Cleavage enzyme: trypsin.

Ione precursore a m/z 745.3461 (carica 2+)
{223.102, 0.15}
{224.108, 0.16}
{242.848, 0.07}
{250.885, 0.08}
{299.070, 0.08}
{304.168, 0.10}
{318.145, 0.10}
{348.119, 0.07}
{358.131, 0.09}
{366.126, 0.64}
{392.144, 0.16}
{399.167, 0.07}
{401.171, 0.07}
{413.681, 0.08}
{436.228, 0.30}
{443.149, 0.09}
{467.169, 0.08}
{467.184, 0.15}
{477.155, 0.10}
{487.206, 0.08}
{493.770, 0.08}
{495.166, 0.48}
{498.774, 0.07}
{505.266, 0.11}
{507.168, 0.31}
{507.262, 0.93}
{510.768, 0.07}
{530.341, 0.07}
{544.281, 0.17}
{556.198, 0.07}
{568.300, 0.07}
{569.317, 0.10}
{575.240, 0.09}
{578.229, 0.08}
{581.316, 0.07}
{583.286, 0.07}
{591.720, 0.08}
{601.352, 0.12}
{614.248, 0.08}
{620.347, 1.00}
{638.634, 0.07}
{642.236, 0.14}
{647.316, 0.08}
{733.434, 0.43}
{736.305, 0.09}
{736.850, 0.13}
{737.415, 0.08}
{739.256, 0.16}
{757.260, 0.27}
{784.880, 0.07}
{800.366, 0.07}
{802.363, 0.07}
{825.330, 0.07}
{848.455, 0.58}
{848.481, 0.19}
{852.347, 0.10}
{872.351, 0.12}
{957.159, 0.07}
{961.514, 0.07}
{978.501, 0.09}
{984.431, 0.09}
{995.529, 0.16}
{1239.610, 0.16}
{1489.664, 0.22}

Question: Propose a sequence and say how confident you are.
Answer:
* SYDEFDLLAFNR - 99%

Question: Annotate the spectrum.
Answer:
m/z 223.102: a2
m/z 348.119: b3-H2O
m/z 366.126: b3
m/z 392.144: int(DEF)
m/z 436.228: y3
m/z 477.155: b4-H2O
m/z 495.166: b4
m/z 507.168: int(DEFD)
m/z 507.262: y4
m/z 620.347: y5
m/z 642.236: b5
m/z 733.434: y6
m/z 739.256: b6-H2O
m/z 757.260: b6
m/z 848.455: y7
m/z 852.347: b7-H2O
m/z 978.501: y8-NH3
m/z 995.529: y8
m/z 1239.610: y10